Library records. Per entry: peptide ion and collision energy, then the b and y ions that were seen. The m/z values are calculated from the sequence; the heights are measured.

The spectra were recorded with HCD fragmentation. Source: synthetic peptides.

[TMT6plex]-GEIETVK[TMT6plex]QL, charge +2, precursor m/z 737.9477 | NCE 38
287.192; 27 [b1]
416.234; 100 [b2]
529.318; 40 [b3]
608.371; 93 [b7²⁺]
617.418; 73 [y3]
658.361; 67 [b4]
672.400; 73 [b8²⁺]
716.487; 20 [y4]
759.409; 60 [b5]
817.534; 33 [y5]
858.477; 47 [b6]
946.577; 27 [y6]
1059.661; 27 [y7]
1188.704; 13 [y8]

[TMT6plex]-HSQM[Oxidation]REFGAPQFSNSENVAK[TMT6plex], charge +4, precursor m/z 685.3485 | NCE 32
367.229; 2 [b1]
376.276; 31 [y1]
447.313; 100 [y2]
505.584; 6 [b11³⁺]
546.381; 17 [y3]
583.617; 2 [b13³⁺]
609.798; 5 [b8²⁺]
645.317; 55 [b9²⁺]
650.642; 6 [b15³⁺]
660.424; 24 [y4]
676.854; 5 [y10²⁺]
757.872; 51 [b11²⁺]
764.694; 7 [b18³⁺]
789.467; 4 [y5]
831.406; 20 [b12²⁺]
874.922; 9 [b13²⁺]
931.944; 8 [b14²⁺]
975.460; 3 [b15²⁺]
990.542; 2 [y7]
1039.981; 5 [b16²⁺]
1097.003; 8 [b17²⁺]

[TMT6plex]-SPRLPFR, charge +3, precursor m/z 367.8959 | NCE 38
175.119; 80 [y1]
210.124; 14 [y3²⁺]
285.682; 82 [b3²⁺]
317.202; 84 [b1]
322.187; 20 [y2]
342.224; 23 [b4²⁺]
344.716; 1 [y5²⁺]
390.750; 6 [b5²⁺]
393.243; 28 [y6²⁺]
419.240; 100 [y3]
532.324; 30 [y4]

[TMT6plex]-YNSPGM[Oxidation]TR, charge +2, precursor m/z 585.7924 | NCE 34
175.119; 71 [y1]
276.167; 21 [y2]
393.234; 50 [b1]
507.276; 40 [b2]
577.276; 100 [y5]
594.308; 81 [b3]
664.308; 23 [y6]
748.383; 51 [b5]
778.351; 45 [y7]
895.418; 20 [b6]

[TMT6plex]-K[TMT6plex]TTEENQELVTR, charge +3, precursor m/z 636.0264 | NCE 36
175.119; 27 [y1]
276.167; 3 [y2]
294.218; 7 [b1²⁺]
344.742; 7 [b2²⁺]
375.235; 3 [y3]
395.265; 7 [b3²⁺]
459.787; 20 [b4²⁺]
488.319; 17 [y4]
524.308; 23 [b5²⁺]
581.329; 23 [b6²⁺]
617.362; 10 [y5]
645.359; 33 [b7²⁺]
709.880; 100 [b8²⁺]
745.420; 7 [y6]
766.422; 47 [b9²⁺]
815.956; 13 [b10²⁺]
859.463; 13 [y7]
988.506; 13 [y8]
1117.548; 7 [y9]
1218.596; 7 [y10]
1319.644; 10 [y11]

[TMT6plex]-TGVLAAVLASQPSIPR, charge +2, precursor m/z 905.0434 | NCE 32
175.119; 9 [y1]
272.172; 55 [y2]
331.218; 40 [b1]
385.256; 6 [y3]
388.239; 35 [b2]
472.288; 3 [y4]
487.308; 100 [b3]
569.341; 45 [y5]
600.392; 72 [b4]
671.429; 58 [b5]
697.399; 11 [y6]
742.466; 56 [b6]
784.431; 22 [y7]
841.534; 55 [b7]
855.468; 32 [y8]
954.619; 25 [b8]
968.552; 36 [y9]
1025.656; 19 [b9]
1067.621; 23 [y10]
1112.688; 9 [b10]
1138.658; 31 [y11]
1209.695; 36 [y12]
1240.746; 11 [b11]
1322.779; 33 [y13]
1421.848; 5 [y14]
1424.831; 2 [b13]
1478.869; 19 [y15]
1537.915; 5 [b14]
1634.968; 2 [b15]

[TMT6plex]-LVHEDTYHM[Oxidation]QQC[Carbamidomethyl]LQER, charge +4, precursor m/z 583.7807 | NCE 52
175.119; 33 [y1]
290.194; 26 [b3²⁺]
304.162; 7 [y2]
343.254; 100 [b1]
354.716; 14 [b4²⁺]
412.229; 49 [b5²⁺]
432.220; 8 [y3]
442.323; 99 [b2]
462.753; 10 [b6²⁺]
544.285; 2 [b7²⁺]
545.304; 10 [y4]
579.382; 15 [b3]
705.335; 8 [y5]
708.424; 3 [b4]
823.451; 11 [b5]
833.393; 3 [y6]
924.499; 4 [b6]
961.452; 3 [y7]
1087.562; 3 [b7]

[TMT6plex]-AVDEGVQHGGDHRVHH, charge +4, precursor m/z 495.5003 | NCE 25
156.077; 17 [y1]
274.656; 2 [y4²⁺]
343.186; 100 [y5²⁺]
351.169; 2 [y9³⁺]
445.885; 5 [y12³⁺]
457.721; 6 [y8²⁺]
488.900; 5 [y13³⁺]
515.303; 10 [b3]
526.250; 13 [y9²⁺]
527.242; 3 [y14³⁺]
533.280; 5 [b8²⁺]
548.305; 5 [y4]
590.279; 6 [y10²⁺]
608.641; 25 [b15³⁺]
639.814; 3 [y11²⁺]
644.345; 3 [b4]
647.815; 98 [b11²⁺]
701.367; 14 [b5]
800.435; 8 [b6]
928.494; 6 [b7]

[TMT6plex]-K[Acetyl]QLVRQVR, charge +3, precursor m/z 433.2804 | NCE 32
175.119; 82 [y1]
200.642; 4 [b1²⁺]
264.671; 43 [b2²⁺]
274.187; 15 [y2]
279.677; 2 [y4²⁺]
321.213; 8 [b3²⁺]
329.211; 6 [y5²⁺]
385.753; 7 [y6²⁺]
400.276; 41 [b1]
402.246; 40 [y3]
448.798; 42 [b5²⁺]
449.783; 17 [y7²⁺]
512.827; 65 [b6²⁺]
528.334; 100 [b2]
562.361; 51 [b7²⁺]
641.418; 66 [b3]
740.487; 5 [b4]

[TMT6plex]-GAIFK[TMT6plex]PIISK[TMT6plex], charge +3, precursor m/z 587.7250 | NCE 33
287.192; 4 [b1]
358.229; 9 [b2]
376.276; 7 [y1]
393.768; 3 [y5²⁺]
463.308; 23 [y2]
471.313; 12 [b3]
488.323; 100 [b5²⁺]
536.850; 4 [b6²⁺]
572.397; 15 [y6²⁺]
576.392; 26 [y3]
593.392; 39 [b7²⁺]
618.381; 8 [b4]
645.931; 16 [y7²⁺]
649.934; 22 [b8²⁺]
689.476; 3 [y4]
693.450; 7 [b9²⁺]
702.473; 14 [y8²⁺]
737.992; 5 [y9²⁺]
786.529; 53 [y5]
975.639; 2 [b5]

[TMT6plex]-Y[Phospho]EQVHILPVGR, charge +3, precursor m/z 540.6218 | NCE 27
175.119; 4 [y1]
396.248; 33 [y7²⁺]
428.262; 39 [y4]
445.782; 4 [y8²⁺]
483.718; 100 [b5²⁺]
596.802; 28 [b7²⁺]
602.242; 3 [b2]
654.430; 30 [y6]
694.862; 2 [b9²⁺]
723.373; 2 [b10²⁺]
730.301; 7 [b3]
791.489; 5 [y7]
829.369; 17 [b4]
966.428; 1 [b5]

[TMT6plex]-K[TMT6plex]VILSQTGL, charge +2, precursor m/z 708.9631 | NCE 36
132.102; 7 [y1]
189.123; 14 [y2]
290.171; 14 [y3]
418.230; 2 [y4]
456.836; 71 [b4²⁺]
500.352; 57 [b5²⁺]
505.262; 2 [y5]
564.381; 100 [b6²⁺]
587.428; 19 [b1]
614.905; 55 [b7²⁺]
643.416; 29 [b8²⁺]
686.497; 18 [b2]
799.581; 24 [b3]
912.665; 18 [b4]
999.697; 13 [b5]
1127.755; 9 [b6]

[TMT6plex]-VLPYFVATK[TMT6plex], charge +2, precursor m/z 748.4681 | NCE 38
329.239; 100 [b1]
376.276; 20 [y1]
442.323; 68 [b2]
477.323; 18 [y2]
527.810; 1 [y7²⁺]
539.375; 2 [b3]
548.361; 23 [y3]
584.352; 3 [y8²⁺]
647.429; 11 [y4]
702.439; 5 [b4]
794.497; 8 [y5]
849.507; 6 [b5]
948.576; 3 [b6]
957.561; 3 [y6]
1019.613; 2 [b7]
1054.613; 26 [y7]
1167.698; 8 [y8]